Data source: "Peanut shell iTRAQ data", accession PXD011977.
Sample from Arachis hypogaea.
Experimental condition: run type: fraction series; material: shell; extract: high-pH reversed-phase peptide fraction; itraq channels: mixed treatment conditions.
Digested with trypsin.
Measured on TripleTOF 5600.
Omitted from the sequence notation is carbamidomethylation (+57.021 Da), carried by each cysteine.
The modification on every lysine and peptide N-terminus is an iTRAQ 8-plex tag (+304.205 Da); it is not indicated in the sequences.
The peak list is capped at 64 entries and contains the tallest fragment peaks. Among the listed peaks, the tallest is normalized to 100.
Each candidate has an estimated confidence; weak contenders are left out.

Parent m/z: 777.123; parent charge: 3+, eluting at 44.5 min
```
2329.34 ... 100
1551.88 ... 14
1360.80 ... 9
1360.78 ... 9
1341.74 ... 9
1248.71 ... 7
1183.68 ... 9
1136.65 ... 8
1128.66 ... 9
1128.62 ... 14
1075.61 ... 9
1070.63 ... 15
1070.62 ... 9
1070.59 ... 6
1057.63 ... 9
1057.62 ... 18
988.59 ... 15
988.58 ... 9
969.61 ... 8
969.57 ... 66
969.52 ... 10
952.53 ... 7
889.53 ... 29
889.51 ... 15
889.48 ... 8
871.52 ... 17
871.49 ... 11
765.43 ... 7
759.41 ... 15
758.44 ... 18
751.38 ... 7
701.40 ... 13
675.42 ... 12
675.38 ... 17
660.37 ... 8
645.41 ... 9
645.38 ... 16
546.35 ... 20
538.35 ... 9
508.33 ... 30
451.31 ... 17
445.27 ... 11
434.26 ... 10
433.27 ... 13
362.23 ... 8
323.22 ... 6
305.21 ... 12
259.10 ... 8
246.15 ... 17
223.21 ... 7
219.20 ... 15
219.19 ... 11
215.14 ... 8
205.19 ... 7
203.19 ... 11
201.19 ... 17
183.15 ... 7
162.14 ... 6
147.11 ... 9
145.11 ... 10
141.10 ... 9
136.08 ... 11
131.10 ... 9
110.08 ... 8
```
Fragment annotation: y1 at 451.31 | y2 at 508.33 | y3 at 645.38 | y6 at 969.57 | y7 at 1070.63 | y8 at 1183.68 | b1 at 362.23 | b2 at 433.27 | b3 at 546.35 | b6 at 889.53 | b7 at 988.59 | b8 at 1075.61 | b11 at 1360.80 | y6-NH3 at 952.53 | b5-H2O at 758.44 | b6-H2O at 871.52 | b8-H2O at 1057.62 | b9-H2O at 1128.66
Best match: GALETLVSALTPINHGK
Confidence: 99%
Chemical formula: C90[13C]14H177N27[15N]2O30
Neutral mass: 2328.347 Da
Residues the ladder does not order: E4-L6, P12-N14